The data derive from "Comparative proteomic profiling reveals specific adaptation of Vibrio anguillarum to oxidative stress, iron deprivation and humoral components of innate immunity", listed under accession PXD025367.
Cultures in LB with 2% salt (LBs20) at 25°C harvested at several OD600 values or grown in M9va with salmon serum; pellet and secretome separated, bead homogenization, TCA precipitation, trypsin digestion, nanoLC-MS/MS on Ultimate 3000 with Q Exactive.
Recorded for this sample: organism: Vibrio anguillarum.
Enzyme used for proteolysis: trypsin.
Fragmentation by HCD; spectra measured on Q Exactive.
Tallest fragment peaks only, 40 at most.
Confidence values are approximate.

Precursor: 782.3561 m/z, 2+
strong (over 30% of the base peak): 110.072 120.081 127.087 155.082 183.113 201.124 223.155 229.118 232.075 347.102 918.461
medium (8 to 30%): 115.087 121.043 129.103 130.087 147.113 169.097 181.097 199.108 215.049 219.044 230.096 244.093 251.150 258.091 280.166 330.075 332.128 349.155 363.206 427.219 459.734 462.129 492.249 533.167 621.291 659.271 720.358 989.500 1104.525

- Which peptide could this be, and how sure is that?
  IDCQDAPTVEECIK - confident, 99%

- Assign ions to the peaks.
  m/z 129.103: y1-H2O
m/z 130.087: y1-NH3
m/z 147.113: y1
m/z 201.124: a2
m/z 229.118: b2
m/z 332.128: b3
m/z 347.102: int(DCQ)
m/z 363.206: y3
m/z 427.219: int(PTVE)
m/z 459.734: y8 2+
m/z 462.129: int(DCQD)
m/z 492.249: y4
m/z 621.291: y5
m/z 659.271: int(PTVEEC)
m/z 720.358: y6
m/z 918.461: y8
m/z 989.500: y9
m/z 1104.525: y10